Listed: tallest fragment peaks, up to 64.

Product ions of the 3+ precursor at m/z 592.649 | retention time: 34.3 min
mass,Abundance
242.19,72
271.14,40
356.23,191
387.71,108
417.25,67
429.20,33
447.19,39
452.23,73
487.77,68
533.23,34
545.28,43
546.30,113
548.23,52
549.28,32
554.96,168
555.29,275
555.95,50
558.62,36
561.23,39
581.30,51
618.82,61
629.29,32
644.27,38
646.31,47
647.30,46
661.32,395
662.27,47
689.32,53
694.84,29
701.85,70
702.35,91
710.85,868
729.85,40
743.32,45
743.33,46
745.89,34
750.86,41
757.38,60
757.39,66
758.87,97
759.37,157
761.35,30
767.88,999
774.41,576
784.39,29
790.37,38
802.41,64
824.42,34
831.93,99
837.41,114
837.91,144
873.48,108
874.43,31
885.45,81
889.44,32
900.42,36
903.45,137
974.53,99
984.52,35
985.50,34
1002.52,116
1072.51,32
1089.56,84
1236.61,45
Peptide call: EM(+15.99)LKKQESVEGLVNR (0.40) or EM(+15.99)LKKQEVSEGLVNR (0.20)
The order of two neighbouring residues is in doubt.
Neutral mass: 1774.925 Da
Explained peaks for the leading candidate:
387.71 b6++
452.23 b7++
545.28 b9++
757.39 b6-NH3
774.41 b6
873.48 y8
885.45 b7-H2O
903.45 b7
984.52 y9-H2O
985.50 y9-NH3
1002.52 y9
1089.56 b9

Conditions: Material from Phocaeicola dorei CL02T00C15 was analysed. Sample conditions: strain: CL02T00C15; medium: SAB+ broth. The protease here was trypsin. Data acquired on timsTOF Pro.